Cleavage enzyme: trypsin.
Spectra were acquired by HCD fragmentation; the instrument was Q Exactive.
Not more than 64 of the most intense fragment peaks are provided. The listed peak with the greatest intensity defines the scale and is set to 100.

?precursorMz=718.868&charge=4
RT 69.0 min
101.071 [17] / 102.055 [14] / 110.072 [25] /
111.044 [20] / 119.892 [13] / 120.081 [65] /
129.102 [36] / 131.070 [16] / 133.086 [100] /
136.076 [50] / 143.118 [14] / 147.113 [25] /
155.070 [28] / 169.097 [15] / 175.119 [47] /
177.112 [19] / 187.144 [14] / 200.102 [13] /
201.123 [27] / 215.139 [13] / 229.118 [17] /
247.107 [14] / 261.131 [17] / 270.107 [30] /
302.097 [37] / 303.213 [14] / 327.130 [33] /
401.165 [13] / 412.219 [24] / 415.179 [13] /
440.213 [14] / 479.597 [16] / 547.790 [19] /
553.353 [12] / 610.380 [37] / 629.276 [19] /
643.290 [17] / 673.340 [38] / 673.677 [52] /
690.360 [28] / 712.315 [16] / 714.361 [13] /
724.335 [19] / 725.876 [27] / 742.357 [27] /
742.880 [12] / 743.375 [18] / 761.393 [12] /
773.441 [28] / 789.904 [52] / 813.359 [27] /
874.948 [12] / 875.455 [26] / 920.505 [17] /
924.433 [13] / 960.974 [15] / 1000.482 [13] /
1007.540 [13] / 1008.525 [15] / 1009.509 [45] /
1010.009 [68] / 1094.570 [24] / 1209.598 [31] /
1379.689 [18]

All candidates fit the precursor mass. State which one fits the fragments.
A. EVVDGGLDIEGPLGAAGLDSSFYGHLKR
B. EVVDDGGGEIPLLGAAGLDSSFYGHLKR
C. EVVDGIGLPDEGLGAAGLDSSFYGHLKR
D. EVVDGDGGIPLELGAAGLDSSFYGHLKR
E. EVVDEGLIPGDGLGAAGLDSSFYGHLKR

(E)
How many b and y ions match? 16 for A, 16 for B, 17 for C, 16 for D and 21 for E.

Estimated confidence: 99%
Identified fragments: a1 (102.055) | imm H (110.072) | imm F (120.081) | imm Y (136.076) | y1 (175.119) | internal-GAA (200.102) | a2 (201.123) | b2 (229.118) | internal-PGD (270.107) | internal-DEG (302.097) | y2 (303.213) | internal-PGDG (327.130) | internal-VDEG (401.165) | internal-DEGL (415.179) | internal-PGDGL (440.213) | y9^2 (547.790) | y4 (553.353) | y5 (610.380) | b6 (629.276) | y20^3 (673.340) | y20^3+i (673.677) | y12^2 (690.360) | precursor-18^4 (714.361) | y13^2 (725.876) | b7 (742.357) | y14^2 (761.393) | y6 (773.441) | y15^2 (789.904) | y17^2 (874.948) | y7 (920.505) | y19^2 (960.974) | y8 (1007.540) | b10 (1009.509) | y9 (1094.570) | y10 (1209.598)